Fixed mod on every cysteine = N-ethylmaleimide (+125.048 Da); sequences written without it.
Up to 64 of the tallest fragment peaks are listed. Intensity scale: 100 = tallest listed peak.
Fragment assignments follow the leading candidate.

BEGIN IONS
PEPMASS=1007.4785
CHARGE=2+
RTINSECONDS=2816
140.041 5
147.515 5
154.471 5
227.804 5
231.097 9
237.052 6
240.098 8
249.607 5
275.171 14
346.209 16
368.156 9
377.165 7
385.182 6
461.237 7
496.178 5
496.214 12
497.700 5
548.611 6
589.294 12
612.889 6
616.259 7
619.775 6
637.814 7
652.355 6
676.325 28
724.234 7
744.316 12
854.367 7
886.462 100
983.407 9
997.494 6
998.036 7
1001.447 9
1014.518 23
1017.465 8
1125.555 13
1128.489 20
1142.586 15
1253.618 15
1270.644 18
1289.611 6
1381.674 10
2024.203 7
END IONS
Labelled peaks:
* 231.097 = b2
* 275.171 = y3
* 346.209 = y4
* 385.182 = int(QQQ)
* 461.237 = y5
* 589.294 = y6
* 616.259 = b5
* 676.325 = y7
* 744.316 = b6
* 854.367 = b7-H2O
* 886.462 = y9
* 983.407 = b8-NH3
* 997.494 = y10-NH3
* 1014.518 = y10
* 1125.555 = y11-NH3
* 1128.489 = b9
* 1142.586 = y11
* 1253.618 = y12-NH3
* 1270.644 = y12
* 1381.674 = y13-NH3
Top hit: TEEQQQQQQPLSQDAGAK [confident]
PTMs: none
Calculated monoisotopic mass: 2012.9399 Da
Protein: BcDNA.GH12326 (Dmel\CG17841, Q9V3S7)
Residues: 23-40
Neutral mass: 2012.942 Da
Order not shown by the fragments: T1-E2, E3-Q5, P10-L11, G16-K18

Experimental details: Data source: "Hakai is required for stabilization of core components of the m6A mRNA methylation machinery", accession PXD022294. Sample species: Drosophila melanogaster. Sample conditions: strain: S2R+; material: cells; genotype: control knockdown (lacZ dsRNA). Proteins were digested with trypsin. The mass spectrometer used was Q Exactive Plus, with HCD as the fragmentation method.